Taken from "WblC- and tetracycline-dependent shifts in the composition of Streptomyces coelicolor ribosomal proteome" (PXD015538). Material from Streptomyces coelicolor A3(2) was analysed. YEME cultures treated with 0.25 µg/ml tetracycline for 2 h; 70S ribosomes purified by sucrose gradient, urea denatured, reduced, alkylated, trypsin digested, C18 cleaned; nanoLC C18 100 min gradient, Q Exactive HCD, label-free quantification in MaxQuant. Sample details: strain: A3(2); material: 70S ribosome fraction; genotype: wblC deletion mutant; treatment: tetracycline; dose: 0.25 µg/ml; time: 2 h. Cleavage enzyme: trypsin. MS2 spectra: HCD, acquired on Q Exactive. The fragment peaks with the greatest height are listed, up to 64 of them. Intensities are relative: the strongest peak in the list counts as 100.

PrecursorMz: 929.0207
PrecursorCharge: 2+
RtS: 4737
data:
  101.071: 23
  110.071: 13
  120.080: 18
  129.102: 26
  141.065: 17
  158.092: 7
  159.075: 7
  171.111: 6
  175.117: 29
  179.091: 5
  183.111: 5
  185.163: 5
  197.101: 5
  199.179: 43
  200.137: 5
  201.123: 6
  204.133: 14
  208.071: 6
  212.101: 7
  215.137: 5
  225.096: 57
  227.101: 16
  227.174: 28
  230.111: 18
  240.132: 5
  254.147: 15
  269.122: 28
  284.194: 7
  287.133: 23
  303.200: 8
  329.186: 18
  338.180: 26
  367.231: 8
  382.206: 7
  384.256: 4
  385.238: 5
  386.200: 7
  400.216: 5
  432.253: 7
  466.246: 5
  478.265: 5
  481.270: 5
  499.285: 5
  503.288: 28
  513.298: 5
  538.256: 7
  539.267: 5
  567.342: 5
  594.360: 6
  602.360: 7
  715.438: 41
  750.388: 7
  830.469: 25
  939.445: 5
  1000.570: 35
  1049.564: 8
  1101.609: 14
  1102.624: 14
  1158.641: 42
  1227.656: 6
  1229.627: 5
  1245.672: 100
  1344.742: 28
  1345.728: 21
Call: LLGTQVSGTAVDLVAGTVR, confident, 99%
Modified residues: none
Elemental formula: C80H141N23O27
Calculated monoisotopic mass: 1856.0367 Da
Precursor error: -5.3 ppm
Intensity explained: 64%
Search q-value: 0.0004
Source protein: ATP synthase subunit delta (atpH, Q9K4D6)
Position in protein: 71-89
Organism: Streptomyces coelicolor
Fragment annotation: y1 at 175.117; y4 at 432.253; y5 at 503.288; y6 at 602.360; y7 at 715.438; y8 at 830.469; y10 at 1000.570; y11 at 1101.609; y12 at 1158.641; y13 at 1245.672; y14 at 1344.742; b2 at 227.174; b3 at 284.194; b4 at 385.238; b5 at 513.298; y1-NH3 at 158.092; y13-H2O at 1227.656; b4-H2O at 367.231; b6-H2O at 594.360; a2 at 199.179; GT-H2O internal at 141.065; GT internal at 159.075; LG internal at 171.111; TV-H2O internal at 183.111; TV internal at 201.123; TQ-H2O internal at 212.101; TQ internal at 230.111; GTQ-H2O internal at 269.122; GTQ internal at 287.133; GTQV internal at 386.200; LGTQ internal at 400.216; immonium Q at 101.071